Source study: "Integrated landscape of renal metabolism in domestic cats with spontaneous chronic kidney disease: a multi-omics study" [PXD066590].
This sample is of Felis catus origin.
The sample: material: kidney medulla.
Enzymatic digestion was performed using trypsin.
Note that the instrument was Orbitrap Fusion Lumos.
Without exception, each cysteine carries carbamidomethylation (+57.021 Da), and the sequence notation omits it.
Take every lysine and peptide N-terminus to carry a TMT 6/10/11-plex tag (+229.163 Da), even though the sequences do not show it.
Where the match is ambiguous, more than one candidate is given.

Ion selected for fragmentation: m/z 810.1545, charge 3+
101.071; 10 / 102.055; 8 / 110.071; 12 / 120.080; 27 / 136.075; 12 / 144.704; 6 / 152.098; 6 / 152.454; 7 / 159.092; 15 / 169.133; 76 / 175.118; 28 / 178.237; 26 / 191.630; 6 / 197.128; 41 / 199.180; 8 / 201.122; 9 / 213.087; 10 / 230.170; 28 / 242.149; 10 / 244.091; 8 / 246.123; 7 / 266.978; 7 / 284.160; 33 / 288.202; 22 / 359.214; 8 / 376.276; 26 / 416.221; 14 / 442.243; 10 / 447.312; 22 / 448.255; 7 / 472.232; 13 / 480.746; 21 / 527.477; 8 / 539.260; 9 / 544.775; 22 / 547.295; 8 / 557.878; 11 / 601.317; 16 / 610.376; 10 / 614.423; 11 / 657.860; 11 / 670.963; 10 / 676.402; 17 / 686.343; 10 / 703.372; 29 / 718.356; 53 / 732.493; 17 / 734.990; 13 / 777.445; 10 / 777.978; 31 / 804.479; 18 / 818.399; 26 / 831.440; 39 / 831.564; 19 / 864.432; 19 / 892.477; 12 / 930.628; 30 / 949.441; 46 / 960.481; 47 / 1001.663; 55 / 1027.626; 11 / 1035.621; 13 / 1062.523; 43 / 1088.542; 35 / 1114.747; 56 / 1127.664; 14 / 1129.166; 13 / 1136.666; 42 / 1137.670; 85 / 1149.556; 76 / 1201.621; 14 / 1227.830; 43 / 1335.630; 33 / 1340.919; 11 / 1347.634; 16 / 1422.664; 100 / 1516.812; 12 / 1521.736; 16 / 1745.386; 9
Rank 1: ETSGNLEQLLLAVVKSIR (confidence 99%)
Formula: C102[13C]8H192N26[15N]2O32
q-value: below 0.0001
From protein: Annexin (ANXA5, A0ABI7XV86)
Protein positions: 230-247
Protein's organism: Felis catus
Precursor neutral mass: 2427.442 Da
Order not shown by the fragments: T2-S3, G4-N5
What each peak is: imm(Q) = 101.071, imm(E) = 102.055, y1 = 175.118, tag ion = 230.170, y2 = 288.202, b1 = 359.214, b2-18 = 442.243, b3 = 547.295, y8^2 = 557.878, y9^2 = 614.423, y10^2 = 670.963, b5 = 718.356, y4 = 732.493, y11^2 = 734.990, prec-17^3 = 804.479, b6 = 831.440, y5 = 831.564, y6 = 930.628, b7 = 960.481, y7 = 1001.663, b15^2 = 1027.626, y17^2 = 1035.621, b8 = 1088.542, y8 = 1114.747, b17^2 = 1127.664, b9 = 1201.621, y9 = 1227.830, y10 = 1340.919